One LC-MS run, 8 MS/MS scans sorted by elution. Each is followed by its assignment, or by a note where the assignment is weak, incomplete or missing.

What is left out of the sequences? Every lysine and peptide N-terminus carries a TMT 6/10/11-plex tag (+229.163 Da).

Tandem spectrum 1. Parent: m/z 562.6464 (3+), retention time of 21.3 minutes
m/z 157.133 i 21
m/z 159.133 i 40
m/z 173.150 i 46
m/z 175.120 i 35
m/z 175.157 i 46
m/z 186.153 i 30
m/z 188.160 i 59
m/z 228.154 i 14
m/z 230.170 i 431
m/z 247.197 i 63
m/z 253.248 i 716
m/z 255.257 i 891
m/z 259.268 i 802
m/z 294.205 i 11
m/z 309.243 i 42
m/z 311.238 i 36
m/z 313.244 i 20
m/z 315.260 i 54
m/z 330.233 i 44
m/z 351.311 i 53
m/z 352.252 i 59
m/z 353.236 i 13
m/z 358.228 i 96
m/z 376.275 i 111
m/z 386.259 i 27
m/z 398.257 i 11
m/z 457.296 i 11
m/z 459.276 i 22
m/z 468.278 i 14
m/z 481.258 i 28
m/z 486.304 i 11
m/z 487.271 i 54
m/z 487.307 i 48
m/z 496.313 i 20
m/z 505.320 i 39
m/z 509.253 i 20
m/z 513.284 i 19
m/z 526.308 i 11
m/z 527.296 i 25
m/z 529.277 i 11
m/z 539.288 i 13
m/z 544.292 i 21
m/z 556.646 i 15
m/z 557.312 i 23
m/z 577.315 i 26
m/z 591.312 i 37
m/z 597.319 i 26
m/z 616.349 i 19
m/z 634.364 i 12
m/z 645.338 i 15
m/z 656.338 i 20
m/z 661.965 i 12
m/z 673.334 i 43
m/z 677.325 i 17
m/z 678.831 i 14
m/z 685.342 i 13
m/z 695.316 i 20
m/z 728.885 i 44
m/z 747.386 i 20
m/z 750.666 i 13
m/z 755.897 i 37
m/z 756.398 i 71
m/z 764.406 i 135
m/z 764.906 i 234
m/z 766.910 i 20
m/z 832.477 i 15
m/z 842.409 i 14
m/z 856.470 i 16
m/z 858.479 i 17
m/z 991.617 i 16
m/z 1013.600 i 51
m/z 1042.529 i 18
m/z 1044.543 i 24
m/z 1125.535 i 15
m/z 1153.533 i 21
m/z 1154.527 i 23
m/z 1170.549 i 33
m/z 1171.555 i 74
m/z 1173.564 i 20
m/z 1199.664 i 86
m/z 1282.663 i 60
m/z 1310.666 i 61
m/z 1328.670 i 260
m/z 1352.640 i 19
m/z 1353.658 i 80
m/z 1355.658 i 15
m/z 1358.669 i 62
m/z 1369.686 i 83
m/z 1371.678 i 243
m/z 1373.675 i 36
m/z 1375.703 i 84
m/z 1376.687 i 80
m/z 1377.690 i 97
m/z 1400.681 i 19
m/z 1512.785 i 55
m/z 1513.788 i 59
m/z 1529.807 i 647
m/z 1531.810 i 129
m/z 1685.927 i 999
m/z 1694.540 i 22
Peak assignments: {"376.275": "y1 +K", "505.320": "y2 +E", "634.364": "y3 +E", "991.617": "y4 +K", "496.313": "y4++", "1199.664": "y6 +GE(na)", "358.228": "b1 +Q", "487.271": "b2 +E", "544.292": "b3 +G", "695.316": "b4 +E(na)", "591.312": "b6++ +KE", "1310.666": "b7 +E", "487.307": "y2-H2O", "616.349": "y3-H2O", "656.338": "y7-NH3++", "330.233": "a1", "459.276": "a2", "1282.663": "a7", "556.646": "p-H2O+++", "1685.927": "p", "230.170": "cleaved tag"}
Best match: QEGEKEEK and a sodium ion in place of a proton (+21.982 Da), position not fixed by the fragments
Match probability: 40%

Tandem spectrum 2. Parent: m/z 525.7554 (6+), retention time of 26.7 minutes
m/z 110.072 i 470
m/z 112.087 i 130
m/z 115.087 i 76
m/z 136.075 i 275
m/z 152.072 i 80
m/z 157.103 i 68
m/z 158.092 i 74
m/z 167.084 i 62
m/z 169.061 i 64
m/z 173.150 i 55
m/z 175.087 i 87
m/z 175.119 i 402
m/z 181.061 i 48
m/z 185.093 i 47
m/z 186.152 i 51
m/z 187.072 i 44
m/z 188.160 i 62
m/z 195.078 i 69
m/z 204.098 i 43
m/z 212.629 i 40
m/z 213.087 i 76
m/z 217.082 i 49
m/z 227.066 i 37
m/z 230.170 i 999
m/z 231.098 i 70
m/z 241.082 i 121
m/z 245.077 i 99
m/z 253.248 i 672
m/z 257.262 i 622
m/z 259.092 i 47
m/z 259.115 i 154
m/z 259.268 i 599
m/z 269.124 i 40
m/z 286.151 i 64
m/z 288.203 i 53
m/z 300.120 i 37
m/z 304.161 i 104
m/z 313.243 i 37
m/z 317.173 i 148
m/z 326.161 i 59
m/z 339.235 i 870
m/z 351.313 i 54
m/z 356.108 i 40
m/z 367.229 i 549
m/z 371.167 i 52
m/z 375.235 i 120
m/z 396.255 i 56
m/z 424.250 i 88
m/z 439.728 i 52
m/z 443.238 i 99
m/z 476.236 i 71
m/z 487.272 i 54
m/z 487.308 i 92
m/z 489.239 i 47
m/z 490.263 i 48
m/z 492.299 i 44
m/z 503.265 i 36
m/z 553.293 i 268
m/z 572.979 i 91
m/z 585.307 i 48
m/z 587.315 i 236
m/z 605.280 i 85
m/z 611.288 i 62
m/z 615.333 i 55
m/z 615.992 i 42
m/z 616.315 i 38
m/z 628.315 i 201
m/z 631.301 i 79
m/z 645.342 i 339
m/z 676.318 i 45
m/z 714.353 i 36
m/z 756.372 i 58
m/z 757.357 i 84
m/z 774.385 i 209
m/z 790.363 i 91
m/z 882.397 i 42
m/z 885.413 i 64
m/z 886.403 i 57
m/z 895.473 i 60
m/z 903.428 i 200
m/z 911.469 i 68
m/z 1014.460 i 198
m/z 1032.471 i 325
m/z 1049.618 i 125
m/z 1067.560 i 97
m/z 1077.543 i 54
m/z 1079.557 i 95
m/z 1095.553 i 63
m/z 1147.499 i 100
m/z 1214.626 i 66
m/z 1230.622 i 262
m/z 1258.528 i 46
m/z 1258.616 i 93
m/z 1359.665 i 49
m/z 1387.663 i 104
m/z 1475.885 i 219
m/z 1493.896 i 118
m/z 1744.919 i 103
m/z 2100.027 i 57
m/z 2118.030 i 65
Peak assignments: {"175.119": "y1 +R", "304.161": "y2 +E", "645.342": "y5 +GQR", "774.385": "y6 +E", "903.428": "y7 +E", "1032.471": "y8 +E", "1147.499": "y9 +D", "631.301": "y13+++", "367.229": "b1 +H", "424.250": "b2 +G", "212.629": "b2++", "553.293": "b3 +E", "911.469": "b5 +W(ox)R", "1095.553": "b7 +PS", "1258.616": "b8 +Y", "1387.663": "b9 +E", "1744.919": "b10 +K", "2118.030": "b13 +EED", "158.092": "y1-NH3", "286.151": "y2-H2O", "443.238": "y3-NH3", "628.315": "y5-NH3", "756.372": "y6-H2O", "757.357": "y6-NH3", "885.413": "y7-H2O", "886.403": "y7-NH3", "1014.460": "y8-H2O", "1258.528": "y10-H2O", "1077.543": "b7-H2O", "2100.027": "b13-H2O", "339.235": "a1", "396.255": "a2", "1067.560": "a7", "1230.622": "a8", "1359.665": "a9", "169.061": "internal GE-H2O", "185.093": "internal PS", "187.072": "internal GE", "217.082": "internal ED-CO", "227.066": "internal ED-H2O", "231.098": "internal EE-CO", "241.082": "internal EE-H2O", "245.077": "internal ED", "259.092": "internal EE", "487.308": "internal EK", "110.072": "imm H", "112.087": "imm R-NH3", "136.075": "imm Y", "230.170": "cleaved tag"}
Best match: HGEW(ox)RPSYEKEEDEEEGQRER
Match probability: 50%
Also possible: HGEWRP(ox)SYEKEEDEEEGQRER (20%)
These differ only in where the modification sits.

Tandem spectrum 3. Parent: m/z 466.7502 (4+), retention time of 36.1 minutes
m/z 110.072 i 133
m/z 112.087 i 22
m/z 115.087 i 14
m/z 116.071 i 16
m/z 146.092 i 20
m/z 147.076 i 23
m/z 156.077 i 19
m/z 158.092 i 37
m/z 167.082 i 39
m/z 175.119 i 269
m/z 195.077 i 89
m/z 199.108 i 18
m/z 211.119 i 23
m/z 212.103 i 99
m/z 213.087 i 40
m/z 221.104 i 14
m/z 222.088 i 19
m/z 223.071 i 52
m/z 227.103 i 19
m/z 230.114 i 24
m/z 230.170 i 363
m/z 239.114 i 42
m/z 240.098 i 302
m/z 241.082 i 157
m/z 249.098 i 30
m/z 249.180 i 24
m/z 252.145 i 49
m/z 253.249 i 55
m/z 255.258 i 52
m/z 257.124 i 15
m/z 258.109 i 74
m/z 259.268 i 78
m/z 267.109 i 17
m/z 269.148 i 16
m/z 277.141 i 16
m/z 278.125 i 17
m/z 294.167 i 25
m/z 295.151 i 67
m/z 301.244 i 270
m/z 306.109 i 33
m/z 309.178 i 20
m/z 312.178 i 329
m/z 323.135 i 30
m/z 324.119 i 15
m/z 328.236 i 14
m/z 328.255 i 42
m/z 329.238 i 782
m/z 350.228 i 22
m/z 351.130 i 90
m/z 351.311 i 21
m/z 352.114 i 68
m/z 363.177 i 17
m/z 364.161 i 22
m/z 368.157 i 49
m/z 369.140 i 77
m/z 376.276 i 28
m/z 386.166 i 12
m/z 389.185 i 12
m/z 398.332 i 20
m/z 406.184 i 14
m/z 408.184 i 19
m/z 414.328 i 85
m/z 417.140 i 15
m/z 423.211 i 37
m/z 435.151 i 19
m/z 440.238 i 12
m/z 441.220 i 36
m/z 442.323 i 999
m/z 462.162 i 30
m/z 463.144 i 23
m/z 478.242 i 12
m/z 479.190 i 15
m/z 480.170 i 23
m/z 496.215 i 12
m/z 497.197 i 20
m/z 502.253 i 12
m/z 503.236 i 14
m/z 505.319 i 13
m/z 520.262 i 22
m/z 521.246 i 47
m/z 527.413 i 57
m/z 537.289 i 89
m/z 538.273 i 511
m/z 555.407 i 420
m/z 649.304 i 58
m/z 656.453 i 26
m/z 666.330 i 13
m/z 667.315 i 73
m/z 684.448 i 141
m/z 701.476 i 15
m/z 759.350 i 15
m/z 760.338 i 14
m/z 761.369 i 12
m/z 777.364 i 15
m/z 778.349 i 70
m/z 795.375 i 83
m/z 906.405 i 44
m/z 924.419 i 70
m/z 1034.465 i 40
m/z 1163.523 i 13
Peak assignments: {"175.119": "y1 +R", "312.178": "y2 +H", "441.220": "y3 +Q(deam)", "538.273": "y4 +P", "667.315": "y5 +E", "795.375": "y6 +Q", "924.419": "y7 +E", "329.238": "b1 +V", "442.323": "b2 +L", "555.407": "b3 +L", "684.448": "b4 +E", "158.092": "y1-NH3", "294.167": "y2-H2O", "295.151": "y2-NH3", "423.211": "y3-H2O", "520.262": "y4-H2O", "521.246": "y4-NH3", "649.304": "y5-H2O", "777.364": "y6-H2O", "778.349": "y6-NH3", "389.185": "y6-H2O++", "906.405": "y7-H2O", "1034.465": "y8-H2O", "301.244": "a1", "414.328": "a2", "527.413": "a3", "656.453": "a4", "199.108": "internal EP-CO", "227.103": "internal EP", "230.114": "internal EQ-CO", "239.114": "internal Q(deam)H-CO", "240.098": "internal EQ-H2O", "257.124": "internal QQ", "258.109": "internal EQ", "267.109": "internal Q(deam)H", "364.161": "internal PQ(deam)H", "368.157": "internal EQQ-H2O", "386.166": "internal EQQ", "110.072": "imm H", "112.087": "imm R-NH3", "230.170": "cleaved tag"}
Best match: VLLEQQEQEPQ(deam)HR
Match probability: 90%

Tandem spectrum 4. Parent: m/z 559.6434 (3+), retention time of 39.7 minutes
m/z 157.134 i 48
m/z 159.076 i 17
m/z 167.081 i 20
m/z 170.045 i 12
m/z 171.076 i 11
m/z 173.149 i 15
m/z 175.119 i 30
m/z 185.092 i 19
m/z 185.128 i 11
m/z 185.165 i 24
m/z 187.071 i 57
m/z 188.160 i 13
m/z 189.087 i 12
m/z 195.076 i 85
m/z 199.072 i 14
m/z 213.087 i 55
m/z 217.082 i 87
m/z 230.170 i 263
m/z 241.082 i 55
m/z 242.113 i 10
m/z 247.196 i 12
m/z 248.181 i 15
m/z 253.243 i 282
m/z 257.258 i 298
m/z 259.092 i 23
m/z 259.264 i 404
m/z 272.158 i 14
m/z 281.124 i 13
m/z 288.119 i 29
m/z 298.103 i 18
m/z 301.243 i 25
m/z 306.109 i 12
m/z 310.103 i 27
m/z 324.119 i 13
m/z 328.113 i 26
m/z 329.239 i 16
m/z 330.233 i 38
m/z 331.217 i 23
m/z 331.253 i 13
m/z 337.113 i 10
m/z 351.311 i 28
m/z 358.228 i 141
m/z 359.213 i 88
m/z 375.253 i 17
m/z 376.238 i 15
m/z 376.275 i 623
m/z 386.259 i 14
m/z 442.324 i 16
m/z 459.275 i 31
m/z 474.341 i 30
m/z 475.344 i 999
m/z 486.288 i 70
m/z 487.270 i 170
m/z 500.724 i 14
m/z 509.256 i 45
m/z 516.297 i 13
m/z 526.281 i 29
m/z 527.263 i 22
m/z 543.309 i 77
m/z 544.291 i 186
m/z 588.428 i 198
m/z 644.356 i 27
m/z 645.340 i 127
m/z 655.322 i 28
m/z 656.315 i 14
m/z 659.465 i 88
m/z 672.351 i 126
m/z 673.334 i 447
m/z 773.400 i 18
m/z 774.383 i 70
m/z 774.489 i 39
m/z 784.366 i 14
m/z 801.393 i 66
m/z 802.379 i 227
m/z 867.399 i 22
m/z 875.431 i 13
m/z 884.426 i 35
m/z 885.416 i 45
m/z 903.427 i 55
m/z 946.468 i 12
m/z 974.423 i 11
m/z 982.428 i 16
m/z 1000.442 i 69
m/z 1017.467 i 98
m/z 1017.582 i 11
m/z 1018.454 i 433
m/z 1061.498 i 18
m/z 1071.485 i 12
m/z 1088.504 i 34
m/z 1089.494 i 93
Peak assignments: {"376.275": "y1 +K", "475.344": "y2 +V", "588.428": "y3 +I", "659.465": "y4 +A", "330.233": "y4++", "774.489": "y5 +D", "359.213": "b1 +Q(deam)", "487.270": "b2 +Q", "544.291": "b3 +G", "673.334": "b4 +E", "802.379": "b5 +E", "903.427": "b6 +T", "1018.454": "b7 +D", "1089.494": "b8 +A", "526.281": "b3-H2O", "527.263": "b3-NH3", "655.322": "b4-H2O", "656.315": "b4-NH3", "784.366": "b5-H2O", "885.416": "b6-H2O", "1000.442": "b7-H2O", "1071.485": "b8-H2O", "331.217": "a1", "459.275": "a2", "516.297": "a3", "645.340": "a4", "774.383": "a5", "875.431": "a6", "1061.498": "a8", "157.134": "internal AI-CO", "159.076": "internal GE-CO", "185.128": "internal AI", "187.071": "internal GE", "189.087": "internal TD-CO", "199.072": "internal TD-H2O", "217.082": "internal TD", "241.082": "internal EE-H2O", "259.092": "internal EE", "288.119": "internal TDA", "230.170": "cleaved tag"}
Best match: Q(deam)QGEETDAIVK
Match probability: 50%
Also possible: QQ(deam)GEETDAIVK (50%)
These differ only in where the modification sits.

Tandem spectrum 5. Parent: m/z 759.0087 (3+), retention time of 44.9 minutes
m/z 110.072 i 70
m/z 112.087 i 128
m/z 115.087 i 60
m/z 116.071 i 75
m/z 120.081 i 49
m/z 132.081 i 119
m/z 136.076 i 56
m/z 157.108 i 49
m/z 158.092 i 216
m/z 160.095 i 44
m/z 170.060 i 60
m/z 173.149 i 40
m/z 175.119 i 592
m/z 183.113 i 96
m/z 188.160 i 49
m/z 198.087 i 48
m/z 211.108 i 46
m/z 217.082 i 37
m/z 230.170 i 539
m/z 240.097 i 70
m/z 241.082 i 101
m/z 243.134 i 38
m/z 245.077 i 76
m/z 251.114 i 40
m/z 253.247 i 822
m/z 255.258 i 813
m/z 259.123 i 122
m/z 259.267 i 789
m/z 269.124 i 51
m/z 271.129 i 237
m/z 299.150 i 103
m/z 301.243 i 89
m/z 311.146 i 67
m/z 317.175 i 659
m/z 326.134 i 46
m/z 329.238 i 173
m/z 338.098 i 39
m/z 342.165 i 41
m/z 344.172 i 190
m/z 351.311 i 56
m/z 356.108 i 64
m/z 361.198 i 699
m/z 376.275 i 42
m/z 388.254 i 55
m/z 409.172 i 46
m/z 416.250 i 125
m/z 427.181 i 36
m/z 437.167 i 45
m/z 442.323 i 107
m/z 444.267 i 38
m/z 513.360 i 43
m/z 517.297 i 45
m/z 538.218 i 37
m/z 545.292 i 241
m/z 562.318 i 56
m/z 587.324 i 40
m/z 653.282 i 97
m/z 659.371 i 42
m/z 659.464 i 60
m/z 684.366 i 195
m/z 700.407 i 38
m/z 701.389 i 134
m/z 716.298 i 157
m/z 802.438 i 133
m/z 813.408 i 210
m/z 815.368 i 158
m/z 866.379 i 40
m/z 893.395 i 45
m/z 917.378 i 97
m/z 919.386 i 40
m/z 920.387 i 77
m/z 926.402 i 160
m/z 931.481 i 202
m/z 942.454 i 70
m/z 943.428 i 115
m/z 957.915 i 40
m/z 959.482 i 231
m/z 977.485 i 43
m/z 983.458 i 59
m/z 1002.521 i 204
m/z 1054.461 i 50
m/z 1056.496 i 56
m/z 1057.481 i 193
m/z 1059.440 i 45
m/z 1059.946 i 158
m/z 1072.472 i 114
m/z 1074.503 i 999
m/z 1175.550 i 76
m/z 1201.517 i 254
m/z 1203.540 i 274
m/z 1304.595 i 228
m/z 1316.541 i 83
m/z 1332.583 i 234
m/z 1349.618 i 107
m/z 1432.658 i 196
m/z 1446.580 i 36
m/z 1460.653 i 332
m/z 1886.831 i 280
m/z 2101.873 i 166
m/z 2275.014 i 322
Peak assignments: {"175.119": "y1 +R", "361.198": "y2 +W", "716.298": "y5 +D(-h2o)EE", "815.368": "y6 +V", "943.428": "y7 +Q", "1072.472": "y8 +E", "1201.517": "y9 +E", "1316.541": "y10 +D", "416.250": "b1 +W", "545.292": "b2 +E", "701.389": "b3 +R", "959.482": "b5 +EE", "1074.503": "b6 +D", "1203.540": "b7 +E", "1332.583": "b8 +E", "1460.653": "b9 +Q", "893.395": "b12++ +VD(-h2o)E", "957.915": "b13++ +E", "157.108": "y1-H2O", "158.092": "y1-NH3", "344.172": "y2-NH3", "926.402": "y7-NH3", "1054.461": "y8-H2O", "684.366": "b3-NH3", "813.408": "b4-NH3", "942.454": "b5-NH3", "1056.496": "b6-H2O", "1057.481": "b6-NH3", "388.254": "a1", "517.297": "a2", "931.481": "a5", "1175.550": "a7", "1304.595": "a8", "1432.658": "a9", "2275.014": "p", "217.082": "internal ED-CO", "245.077": "internal ED", "326.134": "internal VD(-h2o)E", "338.098": "internal D(-h2o)EE-H2O", "356.108": "internal D(-h2o)EE", "112.087": "imm R-NH3", "230.170": "cleaved tag"}
Best match: WEREEDEEQVD(-h2o)EEWR
Match probability: 60%
Also possible: WEREEDEEQVDE(-h2o)EWR (25%)
These differ only in where the modification sits.

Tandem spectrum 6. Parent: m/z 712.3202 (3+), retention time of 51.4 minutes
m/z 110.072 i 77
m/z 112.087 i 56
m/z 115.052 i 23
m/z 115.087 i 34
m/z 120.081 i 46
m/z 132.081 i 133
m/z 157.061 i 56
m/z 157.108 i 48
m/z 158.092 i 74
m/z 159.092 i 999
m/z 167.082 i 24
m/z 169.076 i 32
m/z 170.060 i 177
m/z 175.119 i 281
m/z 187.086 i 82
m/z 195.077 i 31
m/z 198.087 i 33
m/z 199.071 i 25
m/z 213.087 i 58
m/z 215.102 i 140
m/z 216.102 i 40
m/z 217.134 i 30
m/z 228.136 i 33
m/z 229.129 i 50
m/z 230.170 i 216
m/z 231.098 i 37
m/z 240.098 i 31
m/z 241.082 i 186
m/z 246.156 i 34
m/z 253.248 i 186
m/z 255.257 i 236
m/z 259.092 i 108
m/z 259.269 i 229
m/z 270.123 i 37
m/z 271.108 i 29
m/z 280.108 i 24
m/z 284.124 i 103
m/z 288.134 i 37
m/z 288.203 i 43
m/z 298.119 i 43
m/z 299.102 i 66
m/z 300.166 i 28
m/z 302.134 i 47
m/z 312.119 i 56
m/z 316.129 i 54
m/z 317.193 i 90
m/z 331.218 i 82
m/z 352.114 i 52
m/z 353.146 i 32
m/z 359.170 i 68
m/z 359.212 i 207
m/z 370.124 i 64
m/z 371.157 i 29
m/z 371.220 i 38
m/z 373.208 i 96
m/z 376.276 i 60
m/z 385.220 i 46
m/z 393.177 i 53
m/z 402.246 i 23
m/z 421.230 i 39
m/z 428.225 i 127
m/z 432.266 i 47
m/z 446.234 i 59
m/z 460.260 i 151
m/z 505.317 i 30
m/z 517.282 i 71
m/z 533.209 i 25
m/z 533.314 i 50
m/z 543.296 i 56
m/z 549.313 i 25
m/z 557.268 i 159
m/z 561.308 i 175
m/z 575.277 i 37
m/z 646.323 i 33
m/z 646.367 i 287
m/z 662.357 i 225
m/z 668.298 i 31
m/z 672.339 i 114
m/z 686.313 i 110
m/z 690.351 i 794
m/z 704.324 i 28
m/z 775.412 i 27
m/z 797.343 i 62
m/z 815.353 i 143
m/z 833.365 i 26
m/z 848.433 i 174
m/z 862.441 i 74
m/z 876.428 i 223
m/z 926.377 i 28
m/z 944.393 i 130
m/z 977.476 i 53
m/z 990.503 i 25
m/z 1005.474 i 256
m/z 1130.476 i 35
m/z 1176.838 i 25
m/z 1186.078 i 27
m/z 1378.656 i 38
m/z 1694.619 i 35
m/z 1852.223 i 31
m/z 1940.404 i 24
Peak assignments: none
Best match: not identified

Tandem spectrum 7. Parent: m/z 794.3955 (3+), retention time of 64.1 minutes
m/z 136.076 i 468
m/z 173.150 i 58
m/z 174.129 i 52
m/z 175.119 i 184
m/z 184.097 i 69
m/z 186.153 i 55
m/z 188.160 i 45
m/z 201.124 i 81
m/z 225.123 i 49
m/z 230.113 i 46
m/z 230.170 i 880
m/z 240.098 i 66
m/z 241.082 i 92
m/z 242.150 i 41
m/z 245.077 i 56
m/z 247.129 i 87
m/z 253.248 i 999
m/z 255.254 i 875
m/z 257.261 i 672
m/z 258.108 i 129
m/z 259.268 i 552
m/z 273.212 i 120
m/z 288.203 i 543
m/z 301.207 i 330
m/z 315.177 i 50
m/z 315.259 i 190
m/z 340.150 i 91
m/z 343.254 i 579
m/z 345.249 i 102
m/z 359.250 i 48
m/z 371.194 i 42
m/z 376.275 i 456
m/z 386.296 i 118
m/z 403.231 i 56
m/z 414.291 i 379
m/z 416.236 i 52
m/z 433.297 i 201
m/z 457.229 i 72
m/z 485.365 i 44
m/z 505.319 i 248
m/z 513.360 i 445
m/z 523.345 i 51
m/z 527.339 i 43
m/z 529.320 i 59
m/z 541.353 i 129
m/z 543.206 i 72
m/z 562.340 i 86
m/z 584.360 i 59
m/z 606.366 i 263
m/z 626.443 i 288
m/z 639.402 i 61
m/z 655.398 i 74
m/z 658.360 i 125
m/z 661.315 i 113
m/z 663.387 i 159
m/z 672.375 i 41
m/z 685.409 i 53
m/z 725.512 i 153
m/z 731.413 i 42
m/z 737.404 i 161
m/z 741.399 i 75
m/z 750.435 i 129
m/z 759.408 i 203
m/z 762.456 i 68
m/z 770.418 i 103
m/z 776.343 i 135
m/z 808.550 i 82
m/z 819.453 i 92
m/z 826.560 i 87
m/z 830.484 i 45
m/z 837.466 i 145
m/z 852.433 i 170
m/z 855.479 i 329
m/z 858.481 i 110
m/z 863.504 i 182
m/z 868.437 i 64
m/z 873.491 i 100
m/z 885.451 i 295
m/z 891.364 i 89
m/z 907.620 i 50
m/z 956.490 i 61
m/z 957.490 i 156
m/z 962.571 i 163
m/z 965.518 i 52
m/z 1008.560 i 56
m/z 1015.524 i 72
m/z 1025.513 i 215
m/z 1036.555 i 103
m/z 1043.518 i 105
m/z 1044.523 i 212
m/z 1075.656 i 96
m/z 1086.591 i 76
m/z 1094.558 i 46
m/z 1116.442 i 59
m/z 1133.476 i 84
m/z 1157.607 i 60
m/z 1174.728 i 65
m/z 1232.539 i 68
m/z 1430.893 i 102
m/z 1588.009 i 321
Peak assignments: {"175.119": "y1 +R", "288.203": "y2 +L", "403.231": "y3 +D", "661.315": "y5 +EE", "776.343": "y6 +D", "891.364": "y7 +D", "1133.476": "y9 +NQ", "1232.539": "y10 +V", "343.254": "b1 +I", "527.339": "b3 +P(ox)A", "584.360": "b4 +G", "685.409": "b5 +T", "873.491": "b7 +TS", "1036.555": "b8 +Y", "1116.442": "y9-NH3", "855.479": "b7-H2O", "315.259": "a1", "1008.560": "a8", "136.076": "imm Y", "230.170": "cleaved tag"}
Best match: IP(ox)AGTTSYLVNQDDEEDLR
Match probability: 35%
Also possible: LP(ox)AGTTSYLVNQDDEEDLR (35%)
I/L variants: identical fragment masses.

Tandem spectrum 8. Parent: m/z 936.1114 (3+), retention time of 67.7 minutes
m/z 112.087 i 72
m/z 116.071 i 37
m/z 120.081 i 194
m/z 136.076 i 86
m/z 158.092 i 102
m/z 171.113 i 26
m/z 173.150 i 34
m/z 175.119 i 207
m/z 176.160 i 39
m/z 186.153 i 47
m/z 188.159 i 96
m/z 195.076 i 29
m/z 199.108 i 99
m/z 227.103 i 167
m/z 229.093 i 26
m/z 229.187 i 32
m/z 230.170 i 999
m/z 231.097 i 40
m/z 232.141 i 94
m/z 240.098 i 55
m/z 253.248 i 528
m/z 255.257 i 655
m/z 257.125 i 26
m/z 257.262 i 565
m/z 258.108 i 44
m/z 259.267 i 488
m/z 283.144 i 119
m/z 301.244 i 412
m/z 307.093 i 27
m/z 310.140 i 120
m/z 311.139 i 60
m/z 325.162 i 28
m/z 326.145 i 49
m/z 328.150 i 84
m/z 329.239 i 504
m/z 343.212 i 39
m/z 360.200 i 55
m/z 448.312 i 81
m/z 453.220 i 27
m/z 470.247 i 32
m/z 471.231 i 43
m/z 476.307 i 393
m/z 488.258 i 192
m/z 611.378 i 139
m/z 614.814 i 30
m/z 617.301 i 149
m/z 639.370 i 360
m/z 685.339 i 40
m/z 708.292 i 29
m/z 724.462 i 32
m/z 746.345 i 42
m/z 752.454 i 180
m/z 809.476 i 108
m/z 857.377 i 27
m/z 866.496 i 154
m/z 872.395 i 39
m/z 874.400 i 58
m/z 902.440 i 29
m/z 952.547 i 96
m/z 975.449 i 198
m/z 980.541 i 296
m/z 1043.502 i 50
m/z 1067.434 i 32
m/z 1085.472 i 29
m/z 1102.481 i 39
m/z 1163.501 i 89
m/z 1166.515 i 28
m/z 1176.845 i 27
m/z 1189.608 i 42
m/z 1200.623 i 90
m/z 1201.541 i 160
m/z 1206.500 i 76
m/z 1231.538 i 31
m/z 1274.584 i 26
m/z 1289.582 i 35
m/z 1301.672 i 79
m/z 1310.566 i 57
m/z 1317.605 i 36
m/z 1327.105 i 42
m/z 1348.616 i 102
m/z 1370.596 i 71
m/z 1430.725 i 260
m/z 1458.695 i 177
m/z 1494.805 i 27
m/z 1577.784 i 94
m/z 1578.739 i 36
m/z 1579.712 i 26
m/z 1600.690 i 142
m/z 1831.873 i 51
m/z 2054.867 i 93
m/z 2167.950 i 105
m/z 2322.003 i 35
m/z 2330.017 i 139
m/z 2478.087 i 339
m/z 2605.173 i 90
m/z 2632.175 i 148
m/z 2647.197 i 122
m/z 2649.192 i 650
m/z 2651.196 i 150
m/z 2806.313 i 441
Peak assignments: {"175.119": "y1 +R", "232.141": "y2 +G", "360.200": "y3 +Q", "488.258": "y4 +Q", "617.301": "y5 +E", "746.345": "y6 +E", "874.400": "y7 +Q", "975.449": "y8 +T", "1201.541": "y10 +PE", "1348.616": "y11 +F", "1600.690": "y13 +TE(na)", "2054.867": "y18", "2167.950": "y19 +L", "2478.087": "y21 +FY", "329.239": "b1 +V", "476.307": "b2 +F", "639.370": "b3 +Y", "752.454": "b4 +L", "809.476": "b5 +G", "866.496": "b6 +G", "980.541": "b7 +N", "1831.873": "b14", "158.092": "y1-NH3", "470.247": "y4-H2O", "471.231": "y4-NH3", "857.377": "y7-NH3", "1189.608": "b9-NH3", "301.244": "a1", "448.312": "a2", "611.378": "a3", "724.462": "a4", "952.547": "a7", "2806.313": "p", "171.113": "internal LG", "199.108": "internal PE-CO", "227.103": "internal PE", "229.093": "internal GGN", "231.097": "internal ET", "240.098": "internal QE-H2O", "257.125": "internal QQ", "258.108": "internal QE", "283.144": "internal FY-CO", "310.140": "internal PET-H2O", "311.139": "internal FY", "326.145": "internal GGNP", "328.150": "internal PET", "112.087": "imm R-NH3", "120.081": "imm F", "136.076": "imm Y", "230.170": "cleaved tag"}
Best match: VFYLGGNPETEFPETQEEQQGR + a sodium ion in place of a proton (+21.982 Da) (site open)
Match probability: 90%

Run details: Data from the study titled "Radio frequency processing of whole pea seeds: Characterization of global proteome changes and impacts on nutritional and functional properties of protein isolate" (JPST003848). Species of origin: Lathyrus oleraceus subsp. oleraceus. Yellow pea seeds were treated with radio frequency processing and the protein isolate was analysed by TMT-labelled global proteomics. Runs are fractions of two TMT plexes; the mixed conditions are labelled within each run. Conditions of this sample: material: seed protein isolate. The digest was prepared with trypsin. Instrument of acquisition: Q Exactive.